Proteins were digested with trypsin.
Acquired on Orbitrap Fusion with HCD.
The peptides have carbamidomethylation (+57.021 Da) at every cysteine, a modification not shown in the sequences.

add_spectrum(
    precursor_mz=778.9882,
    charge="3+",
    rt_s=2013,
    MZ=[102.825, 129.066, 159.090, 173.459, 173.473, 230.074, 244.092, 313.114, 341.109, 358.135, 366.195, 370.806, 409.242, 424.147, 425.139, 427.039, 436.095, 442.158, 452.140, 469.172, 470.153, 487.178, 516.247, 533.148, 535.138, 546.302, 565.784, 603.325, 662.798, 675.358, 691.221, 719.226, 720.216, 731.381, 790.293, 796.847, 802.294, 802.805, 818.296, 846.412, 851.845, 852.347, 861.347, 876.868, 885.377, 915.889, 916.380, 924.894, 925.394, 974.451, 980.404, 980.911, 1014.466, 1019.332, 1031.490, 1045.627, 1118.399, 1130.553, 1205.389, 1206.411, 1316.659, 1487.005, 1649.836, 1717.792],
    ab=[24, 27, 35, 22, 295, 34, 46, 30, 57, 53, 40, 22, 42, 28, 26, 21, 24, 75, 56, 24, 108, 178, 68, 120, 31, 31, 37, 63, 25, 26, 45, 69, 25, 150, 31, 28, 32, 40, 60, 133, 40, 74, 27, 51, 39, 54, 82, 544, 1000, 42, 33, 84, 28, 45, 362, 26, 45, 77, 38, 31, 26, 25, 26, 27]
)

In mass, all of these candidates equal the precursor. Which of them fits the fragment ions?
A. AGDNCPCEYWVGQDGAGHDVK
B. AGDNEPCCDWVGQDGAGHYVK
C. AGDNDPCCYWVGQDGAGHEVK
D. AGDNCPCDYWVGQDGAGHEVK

Pick B, AGDNEPCCDWVGQDGAGHYVK. Matched b and y ions stand at 3 for A, 18 for B, 3 for C and 3 for D.

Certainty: 99%
Matched peaks: 129.066 is b2, 159.090 is imm(W), 244.092 is b3, 341.109 is b4-17, 358.135 is b4, 366.195 is y7^2+, 409.242 is y3, 436.095 is internal-CCD, 469.172 is b5-18, 470.153 is b5-17, 487.178 is b5, 516.247 is y10^2+, 533.148 is internal-PCCD, 546.302 is y4, 565.784 is y11^2+, 603.325 is y5, 719.226 is internal-PCCDW, 731.381 is y7, 818.296 is internal-PCCDWV, 846.412 is y8, 915.889 is y16-18^2+, 916.380 is y16-17^2+, 924.894 is y16^2+, 925.394 is y16^2+ isotope, 974.451 is y9, 980.404 is y17-18^2+, 980.911 is y17-17^2+, 1014.466 is y10-17, 1019.332 is b9, 1031.490 is y10, 1130.553 is y11, 1205.389 is b10